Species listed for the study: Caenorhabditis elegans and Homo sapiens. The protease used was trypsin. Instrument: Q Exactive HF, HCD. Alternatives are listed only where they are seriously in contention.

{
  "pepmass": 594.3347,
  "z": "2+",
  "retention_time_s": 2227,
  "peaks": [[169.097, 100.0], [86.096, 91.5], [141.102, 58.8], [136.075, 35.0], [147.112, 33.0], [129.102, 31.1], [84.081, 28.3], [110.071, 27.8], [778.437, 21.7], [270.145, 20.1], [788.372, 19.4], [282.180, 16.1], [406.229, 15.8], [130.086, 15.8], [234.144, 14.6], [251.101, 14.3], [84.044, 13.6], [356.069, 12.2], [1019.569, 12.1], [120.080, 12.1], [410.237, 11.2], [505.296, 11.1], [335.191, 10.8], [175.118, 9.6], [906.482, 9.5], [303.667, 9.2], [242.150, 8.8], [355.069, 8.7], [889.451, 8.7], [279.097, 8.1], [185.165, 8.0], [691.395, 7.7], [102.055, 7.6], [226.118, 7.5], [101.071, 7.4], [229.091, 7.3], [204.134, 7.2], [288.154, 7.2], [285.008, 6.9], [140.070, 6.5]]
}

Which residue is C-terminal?
K = lysine.

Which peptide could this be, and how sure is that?
PALQSSVVATSK
Posterior probability: 0.99

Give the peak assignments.
b2 169.097, Imm-L/I 86.096, a2 141.102, y1 147.112, y1-H2O 129.102, Imm-K-NH3 84.081, b3 282.180, y4 406.229, y1-NH3 130.086, y2 234.144, Imm-Q-NH3 84.044, y10 1019.569, b4 410.237, y5 505.296, y3 335.191, y9 906.482, internal-LQ 242.150, y9-NH3 889.451, y7 691.395, Imm-Q 101.071